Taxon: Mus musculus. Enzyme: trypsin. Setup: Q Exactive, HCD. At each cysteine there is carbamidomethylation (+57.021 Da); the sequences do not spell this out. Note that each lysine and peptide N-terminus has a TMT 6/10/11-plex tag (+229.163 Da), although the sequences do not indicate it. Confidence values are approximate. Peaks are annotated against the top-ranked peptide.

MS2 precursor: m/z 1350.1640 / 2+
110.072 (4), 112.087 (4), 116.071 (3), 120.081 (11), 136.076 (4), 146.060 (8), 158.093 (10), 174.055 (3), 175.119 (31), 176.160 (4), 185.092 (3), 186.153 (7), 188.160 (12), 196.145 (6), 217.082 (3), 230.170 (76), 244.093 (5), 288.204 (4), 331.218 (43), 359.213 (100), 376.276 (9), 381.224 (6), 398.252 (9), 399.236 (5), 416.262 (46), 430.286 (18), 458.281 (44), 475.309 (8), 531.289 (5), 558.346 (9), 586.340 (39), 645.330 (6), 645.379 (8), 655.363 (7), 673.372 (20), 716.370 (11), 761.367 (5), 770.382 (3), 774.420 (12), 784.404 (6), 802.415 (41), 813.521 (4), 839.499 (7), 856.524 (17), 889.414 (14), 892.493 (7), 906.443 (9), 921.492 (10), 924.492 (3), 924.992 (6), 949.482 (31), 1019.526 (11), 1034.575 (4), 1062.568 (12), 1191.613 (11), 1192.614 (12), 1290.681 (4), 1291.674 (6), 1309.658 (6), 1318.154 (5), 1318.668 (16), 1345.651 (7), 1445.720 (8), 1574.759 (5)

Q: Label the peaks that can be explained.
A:
359.21 b1
230.17 whole tag
416.26 y3
458.28 b2
331.22 a1
802.42 b5
586.34 b3
175.12 y1
949.48 b6
673.37 b4
430.29 a2
889.41 y7-NH3
1062.57 b7
1192.61 b8 M+1
774.42 a5
1191.61 b8
716.37 y6
120.08 F immonium
1019.53 y8
921.49 a6
158.09 y1-NH3
398.25 y3-H2O
558.35 a3
906.44 y7
645.38 a4
655.36 b4-H2O
1345.65 y11-CH4SO
1291.67 b9 M+1
645.33 y5
784.40 b5-H2O
244.09 internal NE
531.29 y4
399.24 y3-NH3
112.09 R-NH3 immonium
1290.68 b9
1034.58 a7
288.20 y2
217.08 internal SE

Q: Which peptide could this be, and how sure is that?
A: EVQSEFIEVM[+15.9949]NEIW[+3.9949]ANDQIR
Est. probability: 0.90

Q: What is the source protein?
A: Trifunctional enzyme subunit alpha, mitochondrial (Hadha, Q8BMS1), residues 67 to 86.